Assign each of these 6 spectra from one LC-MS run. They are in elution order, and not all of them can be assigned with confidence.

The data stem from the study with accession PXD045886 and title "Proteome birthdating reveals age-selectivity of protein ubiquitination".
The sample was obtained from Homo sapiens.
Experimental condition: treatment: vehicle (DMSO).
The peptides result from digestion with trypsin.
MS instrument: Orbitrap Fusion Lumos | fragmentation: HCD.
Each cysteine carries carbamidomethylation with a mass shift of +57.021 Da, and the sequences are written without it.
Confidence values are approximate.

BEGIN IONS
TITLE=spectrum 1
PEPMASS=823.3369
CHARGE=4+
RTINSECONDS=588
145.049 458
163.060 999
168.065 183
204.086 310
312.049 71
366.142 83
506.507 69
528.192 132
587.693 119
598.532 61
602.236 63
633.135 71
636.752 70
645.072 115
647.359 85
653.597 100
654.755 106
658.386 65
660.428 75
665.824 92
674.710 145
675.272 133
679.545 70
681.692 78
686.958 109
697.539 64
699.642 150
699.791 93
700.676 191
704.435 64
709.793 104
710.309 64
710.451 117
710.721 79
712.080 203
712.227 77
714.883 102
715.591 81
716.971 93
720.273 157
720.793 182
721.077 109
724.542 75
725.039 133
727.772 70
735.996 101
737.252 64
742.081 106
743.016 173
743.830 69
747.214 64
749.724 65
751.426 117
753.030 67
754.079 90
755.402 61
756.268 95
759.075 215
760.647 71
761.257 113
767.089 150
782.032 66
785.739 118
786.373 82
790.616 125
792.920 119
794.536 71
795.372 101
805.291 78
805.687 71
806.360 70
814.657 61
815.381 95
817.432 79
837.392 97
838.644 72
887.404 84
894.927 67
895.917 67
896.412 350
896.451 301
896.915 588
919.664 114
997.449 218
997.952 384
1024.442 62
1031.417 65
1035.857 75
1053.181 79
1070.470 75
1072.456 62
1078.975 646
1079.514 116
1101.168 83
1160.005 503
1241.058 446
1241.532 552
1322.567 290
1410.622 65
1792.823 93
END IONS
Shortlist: {"GCATASM[+15.9949]CQHAHLGDAFSMNHIDVSCCTK[+8.0142]": "20%", "GCATASMCQHAHLGDAFSM[+15.9949]NHIDVSCCTK[+8.0142]": "20%", "another sequence or form": "60%"}
Positional isomers that this scan does not fully resolve.
Peaks accounted for for the first candidate: y10 1241.53

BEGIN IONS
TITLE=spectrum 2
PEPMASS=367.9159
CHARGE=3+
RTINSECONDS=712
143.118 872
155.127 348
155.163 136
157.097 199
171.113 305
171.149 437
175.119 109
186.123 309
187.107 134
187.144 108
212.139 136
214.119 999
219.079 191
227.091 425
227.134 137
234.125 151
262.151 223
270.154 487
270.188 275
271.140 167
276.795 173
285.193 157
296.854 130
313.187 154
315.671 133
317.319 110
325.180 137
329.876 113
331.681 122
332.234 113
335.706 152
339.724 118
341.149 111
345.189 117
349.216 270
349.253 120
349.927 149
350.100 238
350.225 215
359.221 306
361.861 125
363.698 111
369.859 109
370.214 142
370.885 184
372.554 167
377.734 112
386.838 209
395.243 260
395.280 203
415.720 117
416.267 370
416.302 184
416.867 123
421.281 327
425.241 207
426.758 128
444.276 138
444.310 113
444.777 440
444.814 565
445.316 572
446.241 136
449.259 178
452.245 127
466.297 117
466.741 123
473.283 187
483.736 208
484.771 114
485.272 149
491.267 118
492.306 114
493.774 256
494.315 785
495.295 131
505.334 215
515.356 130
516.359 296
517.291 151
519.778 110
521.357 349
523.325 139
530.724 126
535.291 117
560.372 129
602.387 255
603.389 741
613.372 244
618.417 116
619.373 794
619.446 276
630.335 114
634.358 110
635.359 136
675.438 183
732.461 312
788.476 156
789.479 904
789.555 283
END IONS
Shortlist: unidentified

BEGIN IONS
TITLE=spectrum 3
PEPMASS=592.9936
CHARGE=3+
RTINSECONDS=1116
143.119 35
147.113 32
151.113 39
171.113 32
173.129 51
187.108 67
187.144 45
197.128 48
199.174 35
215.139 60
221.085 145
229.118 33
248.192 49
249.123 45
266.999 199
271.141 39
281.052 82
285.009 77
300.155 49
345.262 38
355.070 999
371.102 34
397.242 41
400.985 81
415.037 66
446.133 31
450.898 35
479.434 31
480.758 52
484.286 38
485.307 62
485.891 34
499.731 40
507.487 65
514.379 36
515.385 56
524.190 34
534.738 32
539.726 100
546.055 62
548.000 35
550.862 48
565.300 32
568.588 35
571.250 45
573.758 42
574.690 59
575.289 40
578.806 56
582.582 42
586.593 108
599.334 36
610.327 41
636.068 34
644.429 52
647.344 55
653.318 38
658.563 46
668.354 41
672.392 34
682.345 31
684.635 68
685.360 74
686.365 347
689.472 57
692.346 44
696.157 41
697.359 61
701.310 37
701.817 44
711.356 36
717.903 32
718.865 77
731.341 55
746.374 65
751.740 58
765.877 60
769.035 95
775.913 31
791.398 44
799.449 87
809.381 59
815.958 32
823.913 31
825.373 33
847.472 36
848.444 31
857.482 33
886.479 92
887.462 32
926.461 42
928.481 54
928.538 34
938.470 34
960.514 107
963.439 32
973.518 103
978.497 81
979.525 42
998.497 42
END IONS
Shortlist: {"K[+4.0251]VIGIECSSISDYAVK[+4.0251]": "99%"}
PTMs: a SILAC label on K1 and a SILAC label on K16
Peaks accounted for: y6 686.37; b9-H2O 960.51; y9 973.52; y8 886.48; y7 799.45; b5 515.39; b9-H2O(2+) 480.76; b6 644.43; y6-H2O 668.35; y5 599.33

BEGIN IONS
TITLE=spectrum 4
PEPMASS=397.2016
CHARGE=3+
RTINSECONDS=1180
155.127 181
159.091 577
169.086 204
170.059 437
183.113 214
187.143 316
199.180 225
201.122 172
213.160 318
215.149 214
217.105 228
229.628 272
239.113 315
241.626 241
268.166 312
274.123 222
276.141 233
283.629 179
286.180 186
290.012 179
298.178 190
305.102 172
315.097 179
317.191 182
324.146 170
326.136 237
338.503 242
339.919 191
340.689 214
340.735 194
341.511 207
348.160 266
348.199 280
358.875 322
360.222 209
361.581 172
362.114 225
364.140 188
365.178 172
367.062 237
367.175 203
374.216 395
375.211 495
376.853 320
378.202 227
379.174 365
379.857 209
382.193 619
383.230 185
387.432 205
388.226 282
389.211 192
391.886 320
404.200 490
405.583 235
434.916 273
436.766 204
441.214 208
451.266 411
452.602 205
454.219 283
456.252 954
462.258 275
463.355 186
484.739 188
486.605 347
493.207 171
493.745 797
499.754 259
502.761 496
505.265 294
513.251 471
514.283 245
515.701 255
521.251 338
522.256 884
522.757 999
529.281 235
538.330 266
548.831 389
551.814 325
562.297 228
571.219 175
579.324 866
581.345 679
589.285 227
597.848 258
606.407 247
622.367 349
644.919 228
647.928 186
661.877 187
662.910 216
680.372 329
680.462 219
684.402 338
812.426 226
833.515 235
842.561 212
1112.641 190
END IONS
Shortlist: unassigned

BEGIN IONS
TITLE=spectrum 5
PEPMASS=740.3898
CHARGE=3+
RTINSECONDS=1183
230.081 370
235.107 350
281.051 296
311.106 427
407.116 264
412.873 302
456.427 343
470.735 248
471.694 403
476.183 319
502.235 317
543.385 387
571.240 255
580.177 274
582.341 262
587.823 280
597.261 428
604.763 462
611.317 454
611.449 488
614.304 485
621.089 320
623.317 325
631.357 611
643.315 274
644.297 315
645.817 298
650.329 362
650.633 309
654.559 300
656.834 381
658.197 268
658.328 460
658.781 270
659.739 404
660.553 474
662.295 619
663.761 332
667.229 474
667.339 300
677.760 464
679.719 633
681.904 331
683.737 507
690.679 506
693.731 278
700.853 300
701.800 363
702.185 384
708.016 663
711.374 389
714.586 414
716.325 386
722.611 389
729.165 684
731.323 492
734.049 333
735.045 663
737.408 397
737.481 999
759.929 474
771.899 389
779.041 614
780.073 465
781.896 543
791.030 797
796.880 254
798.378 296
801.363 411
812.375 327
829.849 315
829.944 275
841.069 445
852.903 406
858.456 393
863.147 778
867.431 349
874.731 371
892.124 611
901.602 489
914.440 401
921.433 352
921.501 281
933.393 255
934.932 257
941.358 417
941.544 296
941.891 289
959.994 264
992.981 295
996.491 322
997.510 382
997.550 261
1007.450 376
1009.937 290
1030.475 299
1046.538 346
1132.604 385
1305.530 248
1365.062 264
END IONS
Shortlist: unidentified

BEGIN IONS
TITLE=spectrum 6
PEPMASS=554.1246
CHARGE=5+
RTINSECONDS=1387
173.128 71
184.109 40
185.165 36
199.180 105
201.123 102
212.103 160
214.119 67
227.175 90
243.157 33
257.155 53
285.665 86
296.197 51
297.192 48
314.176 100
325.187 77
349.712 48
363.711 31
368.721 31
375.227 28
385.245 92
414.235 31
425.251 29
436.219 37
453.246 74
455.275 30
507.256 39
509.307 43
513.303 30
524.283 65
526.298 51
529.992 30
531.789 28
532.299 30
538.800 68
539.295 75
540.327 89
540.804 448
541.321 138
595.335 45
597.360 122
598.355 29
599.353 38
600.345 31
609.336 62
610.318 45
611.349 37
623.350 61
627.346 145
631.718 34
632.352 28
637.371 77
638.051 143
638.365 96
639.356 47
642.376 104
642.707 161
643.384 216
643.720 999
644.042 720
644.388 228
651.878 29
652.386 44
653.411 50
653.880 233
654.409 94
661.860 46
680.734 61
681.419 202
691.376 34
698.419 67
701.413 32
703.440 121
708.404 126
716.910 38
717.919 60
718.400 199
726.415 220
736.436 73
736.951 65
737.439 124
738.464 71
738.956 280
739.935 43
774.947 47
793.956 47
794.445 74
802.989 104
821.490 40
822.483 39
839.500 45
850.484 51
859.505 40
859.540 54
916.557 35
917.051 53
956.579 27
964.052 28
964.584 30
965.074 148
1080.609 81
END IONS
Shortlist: no peptide assigned